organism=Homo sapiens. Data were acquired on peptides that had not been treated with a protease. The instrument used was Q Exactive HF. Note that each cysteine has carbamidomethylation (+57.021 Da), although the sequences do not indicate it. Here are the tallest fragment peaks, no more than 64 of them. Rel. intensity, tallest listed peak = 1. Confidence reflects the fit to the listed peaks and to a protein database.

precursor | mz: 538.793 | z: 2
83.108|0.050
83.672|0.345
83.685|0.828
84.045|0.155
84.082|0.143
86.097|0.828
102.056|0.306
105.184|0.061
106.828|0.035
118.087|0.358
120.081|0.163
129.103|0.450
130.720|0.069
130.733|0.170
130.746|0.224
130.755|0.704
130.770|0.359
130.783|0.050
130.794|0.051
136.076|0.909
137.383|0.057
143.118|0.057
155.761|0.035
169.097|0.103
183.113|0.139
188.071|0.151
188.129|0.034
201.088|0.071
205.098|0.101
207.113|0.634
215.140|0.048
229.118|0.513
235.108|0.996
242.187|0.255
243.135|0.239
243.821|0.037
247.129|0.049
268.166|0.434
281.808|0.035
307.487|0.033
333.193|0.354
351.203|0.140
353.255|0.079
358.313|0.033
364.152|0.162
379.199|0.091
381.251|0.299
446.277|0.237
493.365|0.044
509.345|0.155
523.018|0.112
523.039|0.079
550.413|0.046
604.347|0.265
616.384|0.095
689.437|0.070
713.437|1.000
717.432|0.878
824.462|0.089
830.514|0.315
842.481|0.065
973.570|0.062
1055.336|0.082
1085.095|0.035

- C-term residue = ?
  That is tryptophan (W).

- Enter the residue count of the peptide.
  It contains 9 residues.

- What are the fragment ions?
  - 205.098: y(1)+ +W
- 333.193: y(2)+ +K
- 446.277: y(3)+ +L
- 616.384: y(5)+ +AV
- 713.437: y(6)+ +P
- 842.481: y(7)+ +E
- 235.108: b(2)+ +YA
- 364.152: b(3)+ +E
- 824.462: y(7)-H2O+
- 207.113: a(2)+
- 268.166: internal-PAV
- 381.251: internal-PAVL
- 509.345: internal-PAVLK
- 84.045: imm(E-H2O)
- 84.082: imm(K-NH3)
- 86.097: imm(L/I)
- 102.056: imm(E)
- 136.076: imm(Y)

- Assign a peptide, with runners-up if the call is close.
  1. YAEPAVLKW - firm, 99%

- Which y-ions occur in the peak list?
  y1, y2, y3, y5, y6 and y7.